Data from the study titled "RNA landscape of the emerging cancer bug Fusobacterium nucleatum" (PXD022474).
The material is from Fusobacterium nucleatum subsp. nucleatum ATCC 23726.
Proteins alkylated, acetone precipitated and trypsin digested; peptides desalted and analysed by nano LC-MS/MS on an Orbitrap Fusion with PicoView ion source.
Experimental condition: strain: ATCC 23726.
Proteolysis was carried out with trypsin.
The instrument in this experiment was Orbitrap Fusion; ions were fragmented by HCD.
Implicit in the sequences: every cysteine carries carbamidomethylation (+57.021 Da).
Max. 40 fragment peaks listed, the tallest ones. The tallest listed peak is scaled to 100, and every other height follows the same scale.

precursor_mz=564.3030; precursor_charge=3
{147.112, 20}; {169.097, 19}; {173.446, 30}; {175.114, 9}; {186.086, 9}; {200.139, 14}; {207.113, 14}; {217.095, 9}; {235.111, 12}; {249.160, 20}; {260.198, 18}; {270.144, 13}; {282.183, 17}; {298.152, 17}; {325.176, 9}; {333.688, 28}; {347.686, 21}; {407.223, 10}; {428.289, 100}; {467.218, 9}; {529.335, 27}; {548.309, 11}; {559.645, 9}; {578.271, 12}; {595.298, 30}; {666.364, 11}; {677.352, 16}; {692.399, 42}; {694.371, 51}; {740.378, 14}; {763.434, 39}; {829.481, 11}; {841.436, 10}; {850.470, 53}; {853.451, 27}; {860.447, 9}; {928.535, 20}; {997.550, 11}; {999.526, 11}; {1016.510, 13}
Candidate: KSHNAGVFSAYTPAIK (0.99)
Molecular formula: C77H119N21O22
Calculated monoisotopic mass: 1689.8839 Da
Mass error: +2.0 ppm
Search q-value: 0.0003
Annotated peaks:
{147.112, 20} y1; {169.097, 19} PA internal; {173.446, 30} ?; {175.114, 9} ?; {186.086, 9} NA internal; {200.139, 14} ?; {207.113, 14} ?; {217.095, 9} ?; {235.111, 12} ?; {249.160, 20} ?; {260.198, 18} y2; {270.144, 13} TPA internal; {282.183, 17} PAI internal; {298.152, 17} b6²⁺; {325.176, 9} ?; {333.688, 28} ?; {347.686, 21} b7²⁺; {407.223, 10} ?; {428.289, 100} y4; {467.218, 9} ?; {529.335, 27} y5; {548.309, 11} ?; {559.645, 9} ?; {578.271, 12} b6-NH3; {595.298, 30} b6; {666.364, 11} ?; {677.352, 16} ?; {692.399, 42} y6; {694.371, 51} b7; {740.378, 14} ?; {763.434, 39} y7; {829.481, 11} ?; {841.436, 10} b8; {850.470, 53} y8; {853.451, 27} ?; {860.447, 9} ?; {928.535, 20} ?; {997.550, 11} y9; {999.526, 11} ?; {1016.510, 13} ?